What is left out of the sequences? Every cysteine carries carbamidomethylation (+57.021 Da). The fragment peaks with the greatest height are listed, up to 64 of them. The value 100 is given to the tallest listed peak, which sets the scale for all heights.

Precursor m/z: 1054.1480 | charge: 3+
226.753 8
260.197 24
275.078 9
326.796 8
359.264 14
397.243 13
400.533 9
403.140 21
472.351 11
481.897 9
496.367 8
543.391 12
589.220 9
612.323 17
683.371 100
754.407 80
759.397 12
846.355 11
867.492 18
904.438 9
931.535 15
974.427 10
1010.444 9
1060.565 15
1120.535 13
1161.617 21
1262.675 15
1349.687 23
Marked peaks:
- y2, 260.197
- b2, 275.078
- y3, 359.264
- b3, 403.140
- y4, 472.351
- y5, 543.391
- b4, 589.220
- b7, 846.355
- y8, 931.535
- y9, 1060.565
- y10, 1161.617
- y11, 1262.675
- y12, 1349.687
Leading candidate: CNQWSGLSEGSVTCSSASTTEDCIALVLK - good, 90%
Chemical formula: C129H210N36O50S3
Calculated mass: 3159.4159 Da
Precursor mass error: +2.0 ppm
Bond coverage: 13 of 28
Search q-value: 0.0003
From protein: Lactotransferrin (LTF, P02788)
Residues: 377-405
Precursor neutral mass: 3159.422 Da
Order not fixed by the main ion series: C1-N2, S5-L7, S8-A17, D22-I24, L28-K29

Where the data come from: Material from Homo sapiens was analysed. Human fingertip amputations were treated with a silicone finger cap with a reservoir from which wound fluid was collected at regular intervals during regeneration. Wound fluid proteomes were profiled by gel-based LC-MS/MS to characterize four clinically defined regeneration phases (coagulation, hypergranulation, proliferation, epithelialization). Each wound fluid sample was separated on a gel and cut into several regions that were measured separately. The sample: material: wound fluid; clinical group: fingertip amputation wound; treatment: silicone finger cap. The peptides result from digestion with trypsin. The peptides were measured on Q Exactive HF.